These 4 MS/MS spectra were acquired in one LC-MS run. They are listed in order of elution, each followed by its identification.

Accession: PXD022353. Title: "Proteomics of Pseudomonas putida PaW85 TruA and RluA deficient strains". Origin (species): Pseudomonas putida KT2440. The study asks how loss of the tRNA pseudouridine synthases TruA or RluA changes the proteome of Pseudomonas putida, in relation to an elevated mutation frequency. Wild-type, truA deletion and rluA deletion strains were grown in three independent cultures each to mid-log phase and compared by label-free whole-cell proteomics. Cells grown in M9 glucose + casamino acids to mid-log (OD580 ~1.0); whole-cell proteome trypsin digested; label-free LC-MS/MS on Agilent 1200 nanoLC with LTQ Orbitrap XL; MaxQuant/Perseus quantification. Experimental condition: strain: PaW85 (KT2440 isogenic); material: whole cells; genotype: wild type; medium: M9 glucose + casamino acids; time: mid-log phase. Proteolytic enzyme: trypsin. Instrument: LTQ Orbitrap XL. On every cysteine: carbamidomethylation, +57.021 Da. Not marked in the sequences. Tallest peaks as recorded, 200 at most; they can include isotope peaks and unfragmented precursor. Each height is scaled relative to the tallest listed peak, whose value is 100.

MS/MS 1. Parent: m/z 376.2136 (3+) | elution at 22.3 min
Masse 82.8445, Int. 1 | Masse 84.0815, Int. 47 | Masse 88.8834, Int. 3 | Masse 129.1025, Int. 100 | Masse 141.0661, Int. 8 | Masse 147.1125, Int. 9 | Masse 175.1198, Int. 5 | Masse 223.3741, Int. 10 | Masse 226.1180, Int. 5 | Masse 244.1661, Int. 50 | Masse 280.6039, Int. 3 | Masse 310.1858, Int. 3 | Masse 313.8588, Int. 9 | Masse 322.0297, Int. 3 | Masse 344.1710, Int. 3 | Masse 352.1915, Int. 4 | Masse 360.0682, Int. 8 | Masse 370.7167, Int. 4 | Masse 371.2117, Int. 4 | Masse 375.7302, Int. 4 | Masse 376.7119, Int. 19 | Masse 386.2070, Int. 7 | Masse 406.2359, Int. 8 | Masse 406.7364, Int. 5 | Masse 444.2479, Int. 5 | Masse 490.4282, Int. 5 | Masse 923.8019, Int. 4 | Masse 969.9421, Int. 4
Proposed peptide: ADKAPAKAEPK as its M+1 isotope
Reliability: high
Lower-ranked matches: none in contention
Backbone bonds with an ion: 6 of 10
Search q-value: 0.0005
Stretches of unproven order: A1-D2, P5-K7, A8-E9
Fragment matches: 84.0815 K-17 immonium, 129.1025 y_1-18, 147.1125 y_1, 244.1661 y_2, 313.8588 y_9^3, 370.7167 y_7^2, 386.2070 b_4, 406.2359 y_8^2, 406.7364 y_8^2+i, 444.2479 y_4

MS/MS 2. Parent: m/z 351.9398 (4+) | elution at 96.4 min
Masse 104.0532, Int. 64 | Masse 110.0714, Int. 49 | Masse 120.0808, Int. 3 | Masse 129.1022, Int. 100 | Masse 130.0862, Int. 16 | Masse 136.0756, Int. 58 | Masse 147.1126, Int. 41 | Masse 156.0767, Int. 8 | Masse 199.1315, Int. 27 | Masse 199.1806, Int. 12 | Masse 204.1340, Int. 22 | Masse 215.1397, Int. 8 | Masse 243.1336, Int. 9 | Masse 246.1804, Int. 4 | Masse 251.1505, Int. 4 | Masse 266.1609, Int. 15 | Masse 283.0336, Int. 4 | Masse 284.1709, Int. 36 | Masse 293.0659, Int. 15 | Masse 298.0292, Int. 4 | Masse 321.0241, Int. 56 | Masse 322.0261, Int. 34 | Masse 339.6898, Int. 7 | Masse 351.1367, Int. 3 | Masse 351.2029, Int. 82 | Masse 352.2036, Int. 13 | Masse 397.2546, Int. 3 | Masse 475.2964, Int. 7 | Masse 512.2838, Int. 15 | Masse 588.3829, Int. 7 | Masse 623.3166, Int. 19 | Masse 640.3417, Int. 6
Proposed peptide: MYKLEVQDLHK as its M+1 isotope
Reliability: high
Lower-ranked matches: none in contention
Backbone bonds with an ion: 5 of 10
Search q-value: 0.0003
Stretches of unproven order: M1-V6
Fragment matches: 104.0532 M immonium, 110.0714 H immonium, 129.1022 y_1-18, 130.0862 y_1-17, 136.0756 Y immonium, 147.1126 y_1, 199.1315 y_3^2, 215.1397 int LE-28, 243.1336 int LE, 251.1505 int LH, 266.1609 y_2-18, 284.1709 y_2, 397.2546 y_3, 512.2838 y_4, 623.3166 y_5-17, 640.3417 y_5

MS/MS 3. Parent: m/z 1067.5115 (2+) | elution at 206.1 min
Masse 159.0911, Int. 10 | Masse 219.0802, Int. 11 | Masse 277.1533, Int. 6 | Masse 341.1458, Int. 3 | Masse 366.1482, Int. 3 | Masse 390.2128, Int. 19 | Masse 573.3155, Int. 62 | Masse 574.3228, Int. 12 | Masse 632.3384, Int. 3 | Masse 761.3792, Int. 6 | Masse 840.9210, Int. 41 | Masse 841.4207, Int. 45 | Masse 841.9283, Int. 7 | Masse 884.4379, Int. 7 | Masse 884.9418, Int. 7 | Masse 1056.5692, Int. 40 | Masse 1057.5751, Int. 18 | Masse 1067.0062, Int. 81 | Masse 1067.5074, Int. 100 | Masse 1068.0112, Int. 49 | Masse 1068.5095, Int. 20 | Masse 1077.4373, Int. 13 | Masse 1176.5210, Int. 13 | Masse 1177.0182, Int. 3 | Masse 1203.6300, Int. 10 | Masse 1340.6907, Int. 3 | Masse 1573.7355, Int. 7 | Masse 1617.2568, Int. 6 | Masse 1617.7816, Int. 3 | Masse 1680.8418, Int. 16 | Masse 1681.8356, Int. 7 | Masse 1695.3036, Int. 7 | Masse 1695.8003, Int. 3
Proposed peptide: SMFSPGADHFPVVELEGWK as its M+1 isotope
Reliability: fairly high
Lower-ranked matches: none in contention
Backbone bonds with an ion: 9 of 18
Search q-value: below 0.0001
Stretches of unproven order: S1-M2, P5-D8, P11-V13, L15-E16, G17-K19
Fragment matches: 159.0911 W immonium, 219.0802 b_2, 341.1458 int PGAD, 366.1482 b_3, 390.2128 y_3, 632.3384 y_5, 761.3792 y_6, 840.9210 y_15^2, 841.4207 y_15^2+i, 841.9283 y_15^2+2i, 884.4379 y_16^2, 884.9418 y_16^2+i, 1056.5692 y_9, 1057.5751 y_9+i, 1067.0062 p^2, 1067.5074 p^2+i, 1068.0112 p^2+2i, 1068.5095 p^2+3i, 1077.4373 b_10, 1203.6300 y_10, 1340.6907 y_11, 1680.8418 y_15, 1681.8356 y_15+i

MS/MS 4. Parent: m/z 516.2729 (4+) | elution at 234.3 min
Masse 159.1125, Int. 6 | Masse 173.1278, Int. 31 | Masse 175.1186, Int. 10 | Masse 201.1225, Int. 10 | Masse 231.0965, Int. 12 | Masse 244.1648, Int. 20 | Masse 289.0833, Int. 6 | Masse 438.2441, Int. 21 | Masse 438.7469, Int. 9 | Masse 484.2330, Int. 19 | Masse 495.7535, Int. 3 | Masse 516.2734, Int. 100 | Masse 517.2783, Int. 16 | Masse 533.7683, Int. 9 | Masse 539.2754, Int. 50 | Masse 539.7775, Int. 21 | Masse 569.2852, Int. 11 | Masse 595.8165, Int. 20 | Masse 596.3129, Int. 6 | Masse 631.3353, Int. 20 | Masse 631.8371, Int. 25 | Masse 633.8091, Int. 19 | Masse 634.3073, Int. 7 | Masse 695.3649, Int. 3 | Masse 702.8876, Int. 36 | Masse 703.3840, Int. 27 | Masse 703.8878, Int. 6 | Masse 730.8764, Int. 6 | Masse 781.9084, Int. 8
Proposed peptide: GVTELTAQAISDAICSIRR as its M+1 isotope
Reliability: fairly high
Lower-ranked matches: none in contention
Backbone bonds with an ion: 8 of 18
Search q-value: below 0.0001
Stretches of unproven order: G1-T6, A13-R18
Fragment matches: 175.1186 y_1, 438.2441 y_7^2, 438.7469 y_7^2+i, 495.7535 y_8^2, 539.2754 y_9^2, 539.7775 y_9^2+i, 595.8165 y_10^2, 596.3129 y_10^2+i, 631.3353 y_11^2, 631.8371 y_11^2+i, 695.3649 y_12^2, 730.8764 y_13^2